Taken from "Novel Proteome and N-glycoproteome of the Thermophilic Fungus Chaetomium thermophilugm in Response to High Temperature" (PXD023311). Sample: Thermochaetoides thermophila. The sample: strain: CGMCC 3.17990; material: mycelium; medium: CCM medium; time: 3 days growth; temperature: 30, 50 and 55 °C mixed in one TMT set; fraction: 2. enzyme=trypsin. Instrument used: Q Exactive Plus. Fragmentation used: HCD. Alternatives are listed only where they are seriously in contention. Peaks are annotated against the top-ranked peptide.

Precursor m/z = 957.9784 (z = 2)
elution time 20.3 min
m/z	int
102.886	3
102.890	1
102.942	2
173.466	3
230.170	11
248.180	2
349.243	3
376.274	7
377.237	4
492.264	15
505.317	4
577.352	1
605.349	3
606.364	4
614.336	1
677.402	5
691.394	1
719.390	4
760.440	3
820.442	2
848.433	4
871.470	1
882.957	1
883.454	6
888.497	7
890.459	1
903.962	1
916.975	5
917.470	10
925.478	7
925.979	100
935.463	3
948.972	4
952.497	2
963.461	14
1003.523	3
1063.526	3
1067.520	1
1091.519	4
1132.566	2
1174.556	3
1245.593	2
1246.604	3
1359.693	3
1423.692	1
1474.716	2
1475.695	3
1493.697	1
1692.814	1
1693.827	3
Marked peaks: 376.27 (y1), 505.32 (y2), 606.36 (y3), 677.40 (y4), 952.50 (y6), 1067.52 (y7), 1423.69 (y10), 377.24 (b1), 492.26 (b2), 605.35 (b3), 719.39 (b4), 848.43 (b5), 963.46 (b6), 1091.52 (b7), 760.44 (y5-64), 888.50 (y6-64), 935.46 (y6-17), 1003.52 (y7-64), 1132.57 (y8-64), 1246.60 (y9-64), 1359.69 (y10-64), 1474.72 (y11-64), 1174.56 (b8-64), 1245.59 (b9-64), 349.24 (a1), 577.35 (a3), 691.39 (a4), 820.44 (a5), 1063.53 (a7), 925.98 (prec-64(2+)), 948.97 (prec-18(2+)), 230.17 (tag ion)
Suggested sequence: [TMT6plex]-FDLNEDQM[Oxidation]ATEK[TMT6plex]
Probability: 0.99
Other candidates: none found
Formula: C76[13C]8H133N17[15N]2O29S | Error: -1.2 ppm | Matched intensity: 81% | Cleavages seen: 11 of 11 | Taxon: Chaetomium thermophilum | Measured neutral mass: 1913.942 Da